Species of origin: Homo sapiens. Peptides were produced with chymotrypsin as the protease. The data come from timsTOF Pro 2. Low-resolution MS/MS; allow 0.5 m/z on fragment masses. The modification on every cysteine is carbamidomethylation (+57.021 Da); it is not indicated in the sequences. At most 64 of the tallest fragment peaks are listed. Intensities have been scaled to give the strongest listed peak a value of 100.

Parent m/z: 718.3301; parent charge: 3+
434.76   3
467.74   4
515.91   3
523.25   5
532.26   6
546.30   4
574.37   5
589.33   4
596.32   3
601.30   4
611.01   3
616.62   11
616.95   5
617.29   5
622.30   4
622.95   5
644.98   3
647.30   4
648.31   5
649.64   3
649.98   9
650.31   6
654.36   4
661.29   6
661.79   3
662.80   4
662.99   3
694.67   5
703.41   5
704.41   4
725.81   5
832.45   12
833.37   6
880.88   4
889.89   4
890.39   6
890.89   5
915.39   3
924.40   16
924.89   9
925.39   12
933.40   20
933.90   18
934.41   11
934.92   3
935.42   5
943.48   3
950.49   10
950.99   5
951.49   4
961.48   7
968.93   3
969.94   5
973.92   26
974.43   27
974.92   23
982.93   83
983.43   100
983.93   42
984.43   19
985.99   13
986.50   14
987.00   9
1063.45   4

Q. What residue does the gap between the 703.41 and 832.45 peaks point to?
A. Measured gap 129.04 versus residue mass 129.04: a match to glutamate (E).

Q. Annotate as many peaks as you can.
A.
y6	574.37
y7 +E	703.41
y8 +E	832.45
y9 +E	961.48
b5	589.33
b9	1063.45
b16^2	933.40
b17^2 +V	983.43
b16-H2O^2	924.40
b17-H2O^2	973.92

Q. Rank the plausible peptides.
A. {"AKM(+15.99)IEEDTEEEEEKASVLG": 0.99}

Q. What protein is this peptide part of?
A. Complexin-3 (CPLX3, Q8WVH0), residues 106 to 124.

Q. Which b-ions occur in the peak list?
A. b5, b9, b16 and b17.